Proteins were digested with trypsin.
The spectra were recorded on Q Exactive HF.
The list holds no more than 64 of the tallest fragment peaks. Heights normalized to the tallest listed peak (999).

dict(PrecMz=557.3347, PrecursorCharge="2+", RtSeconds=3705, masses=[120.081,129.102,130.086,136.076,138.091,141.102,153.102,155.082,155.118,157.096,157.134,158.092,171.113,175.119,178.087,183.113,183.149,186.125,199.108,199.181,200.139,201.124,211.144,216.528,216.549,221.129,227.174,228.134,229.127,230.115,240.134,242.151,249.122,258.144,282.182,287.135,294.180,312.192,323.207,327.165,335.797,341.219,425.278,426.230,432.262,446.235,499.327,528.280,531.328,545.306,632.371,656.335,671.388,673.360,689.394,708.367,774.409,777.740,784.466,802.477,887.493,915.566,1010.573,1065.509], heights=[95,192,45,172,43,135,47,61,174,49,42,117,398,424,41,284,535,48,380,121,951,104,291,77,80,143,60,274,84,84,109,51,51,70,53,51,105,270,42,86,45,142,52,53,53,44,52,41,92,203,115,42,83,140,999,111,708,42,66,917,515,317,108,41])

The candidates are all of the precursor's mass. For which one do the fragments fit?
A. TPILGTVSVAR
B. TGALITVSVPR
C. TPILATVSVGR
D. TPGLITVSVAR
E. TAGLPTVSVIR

A - TPILGTVSVAR. Counting the matched b and y ions gives 10 for A, 2 for B, 7 for C, 6 for D and 2 for E.

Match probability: 99%
Labelled peaks:
y1: 175.119
y4: 432.262
y5: 531.328
y6: 632.371
y7: 689.394
y8: 802.477
y9: 915.566
b2: 199.108
b3: 312.192
b4: 425.278
y1-NH3: 158.092
y2-NH3: 229.127
y7-H2O: 671.388
y8-H2O: 784.466
b3-H2O: 294.180
a2: 171.113
internal-GTV-H2O: 240.134
internal-GTV: 258.144
Likely co-fragmented peptide: NLITQLQER (2+), giving b2 228.134, b3 341.219, y4 545.306, y5 673.360, y6 774.409, y7 887.493